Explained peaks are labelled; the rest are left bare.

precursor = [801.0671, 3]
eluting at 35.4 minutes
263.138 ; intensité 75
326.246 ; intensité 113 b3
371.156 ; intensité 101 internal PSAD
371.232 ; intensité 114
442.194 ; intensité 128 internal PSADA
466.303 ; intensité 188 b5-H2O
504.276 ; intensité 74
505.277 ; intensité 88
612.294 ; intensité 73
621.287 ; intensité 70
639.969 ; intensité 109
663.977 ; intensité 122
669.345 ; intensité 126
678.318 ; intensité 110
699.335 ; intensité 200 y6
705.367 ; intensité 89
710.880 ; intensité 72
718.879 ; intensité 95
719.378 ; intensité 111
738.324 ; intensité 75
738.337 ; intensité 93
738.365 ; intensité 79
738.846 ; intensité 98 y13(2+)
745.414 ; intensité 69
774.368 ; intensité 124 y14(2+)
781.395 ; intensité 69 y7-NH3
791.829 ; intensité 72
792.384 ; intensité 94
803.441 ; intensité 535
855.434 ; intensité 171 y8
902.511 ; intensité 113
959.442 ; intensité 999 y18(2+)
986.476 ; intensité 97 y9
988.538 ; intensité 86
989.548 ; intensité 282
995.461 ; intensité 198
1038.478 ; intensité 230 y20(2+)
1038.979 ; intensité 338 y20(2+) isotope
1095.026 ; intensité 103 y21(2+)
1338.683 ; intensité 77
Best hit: VIISAPSADAPM(ox)FVMGVNHETAK
Conf.: 0.85
Alternative assignments: VIISAPSADAPMFVM(ox)GVNHETAK, 0.05
Monoisotopic mass: 2400.1818 Da
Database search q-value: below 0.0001
From protein: Glyceraldehyde-3-phosphate dehydrogenase (gapA, A0A1G5HCQ8)
Order not shown by the fragments: V1-I2, S4-A5, P6-D9, P11-V14, G16-V17, N18-K23

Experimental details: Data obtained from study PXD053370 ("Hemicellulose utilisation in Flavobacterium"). organism=Flavobacterium sp. F52. The sample: strain: DSM2064 (UW101); material: whole cells; medium: minimal A medium with xyloglucan. The digestion used trypsin. The spectra were recorded on Orbitrap Fusion.